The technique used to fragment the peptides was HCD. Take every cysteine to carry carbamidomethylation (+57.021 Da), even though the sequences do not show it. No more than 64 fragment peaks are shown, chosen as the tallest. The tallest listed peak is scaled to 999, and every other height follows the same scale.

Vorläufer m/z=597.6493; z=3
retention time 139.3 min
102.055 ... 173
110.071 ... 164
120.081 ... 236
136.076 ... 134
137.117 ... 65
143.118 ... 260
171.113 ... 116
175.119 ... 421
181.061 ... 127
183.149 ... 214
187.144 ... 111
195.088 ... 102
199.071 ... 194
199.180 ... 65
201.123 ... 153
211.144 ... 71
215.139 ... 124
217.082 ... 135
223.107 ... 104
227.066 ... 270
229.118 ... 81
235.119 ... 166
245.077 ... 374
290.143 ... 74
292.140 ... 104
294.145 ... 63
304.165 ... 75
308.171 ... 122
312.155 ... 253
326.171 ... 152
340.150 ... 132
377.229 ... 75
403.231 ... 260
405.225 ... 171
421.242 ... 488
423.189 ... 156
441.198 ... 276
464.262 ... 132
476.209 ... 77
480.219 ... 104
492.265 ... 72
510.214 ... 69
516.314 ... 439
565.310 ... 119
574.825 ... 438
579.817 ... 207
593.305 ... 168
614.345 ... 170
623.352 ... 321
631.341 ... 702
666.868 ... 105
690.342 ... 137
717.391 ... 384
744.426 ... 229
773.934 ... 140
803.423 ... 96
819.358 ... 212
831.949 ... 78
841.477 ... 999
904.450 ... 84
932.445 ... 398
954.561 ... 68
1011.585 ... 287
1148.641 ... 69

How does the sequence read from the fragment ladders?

The precursor ion (m/z 597.6493, charge 3+) has a neutral mass of 1789.926 Da.

y series from the C-terminal end, starting value H2O + H+ (19.018):
y1 175.119: +156.101 = R
y2 290.143: +115.024 = D
y3 403.231: +113.088 = L/I
y4 516.314: +113.083 = L/I
y5 631.341: +115.027 = D
y6 744.426: +113.085 = L/I
y7 841.477: +97.051 = P
y8 954.561: +113.084 = L/I
y9 1011.585: +57.024 = G
y10 1148.641: +137.056 = H
The whole peptide (MH+) lies 642.29 above the last y ion, matching a stretch that the mass alone does not identify

Partial sequence: [gap 642.29]HGLPLDLLDR. Mass does not tell L from I, so L stands for either.

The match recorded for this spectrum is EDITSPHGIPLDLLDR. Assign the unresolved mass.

- EDITSP: calculated 642.286, observed 642.29
Calculated mass 1789.921 Da; observed 1789.926 Da.

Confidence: 0.99
Matched peaks: 102.055 -> a(1); 110.071 -> immonium H; 143.118 -> int. GI-CO; 171.113 -> int. GI; 175.119 -> y(1); 183.149 -> int. IP-CO; 187.144 -> int. IT-CO; 195.088 -> int. HG; 201.123 -> int. DI-CO; 211.144 -> int. IP; 215.139 -> int. IT; 217.082 -> a(2); 227.066 -> b(2)-H2O; 229.118 -> int. DI; 235.119 -> int. PH; 245.077 -> b(2); 290.143 -> y(2); 292.140 -> int. PHG; 308.171 -> int. HGI; 326.171 -> int. PLD; 340.150 -> b(3)-H2O; 403.231 -> y(3); 405.225 -> int. PHGI; 421.242 -> y(7)++; 441.198 -> b(4)-H2O; 516.314 -> y(4); 574.825 -> y(10)++; 614.345 -> y(11)-H2O++; 623.352 -> y(11)++; 631.341 -> y(5); 666.868 -> y(12)++; 717.391 -> y(13)++; 744.426 -> y(6); 773.934 -> y(14)++; 819.358 -> b(8)-H2O; 841.477 -> y(7); 932.445 -> b(9)-H2O; 954.561 -> y(8); 1011.585 -> y(9); 1148.641 -> y(10)